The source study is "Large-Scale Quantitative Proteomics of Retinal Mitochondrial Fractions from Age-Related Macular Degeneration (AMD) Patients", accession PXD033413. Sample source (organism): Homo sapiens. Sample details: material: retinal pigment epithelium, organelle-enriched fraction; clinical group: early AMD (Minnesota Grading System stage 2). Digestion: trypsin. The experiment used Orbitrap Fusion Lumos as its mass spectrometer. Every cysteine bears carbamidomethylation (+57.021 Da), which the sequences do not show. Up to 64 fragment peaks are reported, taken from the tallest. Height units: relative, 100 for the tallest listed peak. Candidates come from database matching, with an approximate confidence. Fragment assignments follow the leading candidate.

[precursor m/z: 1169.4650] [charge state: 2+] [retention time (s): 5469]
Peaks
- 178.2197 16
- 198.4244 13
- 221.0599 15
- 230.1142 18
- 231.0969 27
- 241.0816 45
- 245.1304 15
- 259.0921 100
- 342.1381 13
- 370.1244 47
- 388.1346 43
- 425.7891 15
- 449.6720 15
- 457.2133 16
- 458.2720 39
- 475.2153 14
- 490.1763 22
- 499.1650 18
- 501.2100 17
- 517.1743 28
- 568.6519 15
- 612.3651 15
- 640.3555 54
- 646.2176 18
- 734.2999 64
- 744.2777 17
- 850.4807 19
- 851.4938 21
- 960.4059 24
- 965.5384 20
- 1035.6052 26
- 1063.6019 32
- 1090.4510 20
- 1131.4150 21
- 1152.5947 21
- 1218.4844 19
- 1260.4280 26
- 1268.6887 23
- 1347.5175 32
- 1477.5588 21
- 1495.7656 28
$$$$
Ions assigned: 245.1304: b2 +ML, 475.2153: b4 +TE, 734.2999: b7 +SGD, 960.4059: b9 +PE, 1218.4844: b11 +EE, 1347.5175: b12 +E, 457.2133: b4-H2O
Proposed sequence: MLTESGDPEEEEEEEEELVD [fairly high, 85%]
Modified residues: none | Formula: C94H144N20O47S | Bonds covered: 6 of 19 | Measured neutral mass: 2336.915 Da